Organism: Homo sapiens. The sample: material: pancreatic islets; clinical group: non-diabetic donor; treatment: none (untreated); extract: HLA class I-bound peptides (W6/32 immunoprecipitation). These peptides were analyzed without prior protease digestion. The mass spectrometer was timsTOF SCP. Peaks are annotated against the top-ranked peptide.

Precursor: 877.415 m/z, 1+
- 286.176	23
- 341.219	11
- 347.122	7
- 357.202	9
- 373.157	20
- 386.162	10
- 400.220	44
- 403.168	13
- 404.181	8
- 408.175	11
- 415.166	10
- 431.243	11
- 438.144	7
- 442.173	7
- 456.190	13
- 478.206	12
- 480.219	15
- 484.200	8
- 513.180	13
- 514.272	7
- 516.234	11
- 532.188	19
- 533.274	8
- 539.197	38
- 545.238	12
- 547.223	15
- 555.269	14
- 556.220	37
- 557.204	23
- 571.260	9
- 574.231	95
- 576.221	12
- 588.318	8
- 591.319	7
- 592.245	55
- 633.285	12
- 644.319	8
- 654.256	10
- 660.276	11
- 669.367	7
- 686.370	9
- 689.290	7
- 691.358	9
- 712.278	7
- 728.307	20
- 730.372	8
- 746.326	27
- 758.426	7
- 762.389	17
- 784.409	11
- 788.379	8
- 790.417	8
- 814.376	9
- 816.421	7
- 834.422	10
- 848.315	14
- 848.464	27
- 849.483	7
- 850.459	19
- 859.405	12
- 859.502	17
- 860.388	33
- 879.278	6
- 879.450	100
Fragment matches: y3 +PGL 286.176; y4 +N 400.220; y6 +TS 588.318; b5 478.206; b6 +N 592.245; b7 +P 689.290; b8 +G 746.326; y6-NH3 571.260; b4-H2O 373.157; b6-H2O 574.231; b8-H2O 728.307; p-H2O 859.405; p-NH3 860.388; TTSN internal 404.181
Sequence: GMTTSNPGL
Estimated probability: 70%
Alternative assignments: DKM[Oxidation]NSPGL [25%]